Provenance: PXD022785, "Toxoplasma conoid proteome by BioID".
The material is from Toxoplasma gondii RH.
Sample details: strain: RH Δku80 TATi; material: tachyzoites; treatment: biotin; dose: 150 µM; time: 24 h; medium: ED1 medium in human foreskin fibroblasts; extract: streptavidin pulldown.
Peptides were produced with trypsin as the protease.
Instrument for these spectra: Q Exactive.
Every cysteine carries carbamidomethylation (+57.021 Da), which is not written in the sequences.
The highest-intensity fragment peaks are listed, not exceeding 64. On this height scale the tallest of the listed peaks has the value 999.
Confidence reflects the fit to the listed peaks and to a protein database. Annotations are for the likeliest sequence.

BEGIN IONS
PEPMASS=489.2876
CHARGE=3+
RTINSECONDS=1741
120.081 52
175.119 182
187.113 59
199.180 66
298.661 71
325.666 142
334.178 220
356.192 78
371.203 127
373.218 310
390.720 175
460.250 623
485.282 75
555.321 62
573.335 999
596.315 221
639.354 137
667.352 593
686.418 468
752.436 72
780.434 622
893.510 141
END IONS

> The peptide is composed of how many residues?
Its length is 13 residues.

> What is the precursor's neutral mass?
That works out to 1464.841 Da: (m/z − 1.00728) × 3.

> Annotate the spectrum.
{"120.08": "b2-NH3²⁺", "175.12": "y1", "187.11": "y3²⁺", "298.66": "b5²⁺", "325.67": "b6-NH3²⁺", "334.18": "b6²⁺", "356.19": "y3-NH3", "371.20": "b3", "373.22": "y3", "390.72": "b7²⁺", "460.25": "y4", "555.32": "y5-H2O", "573.34": "y5", "596.32": "b5", "639.35": "a6", "667.35": "b6", "686.42": "y6", "752.44": "a7", "780.43": "b7", "893.51": "b8"}

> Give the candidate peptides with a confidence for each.
VRDPQALILSPTR, 99%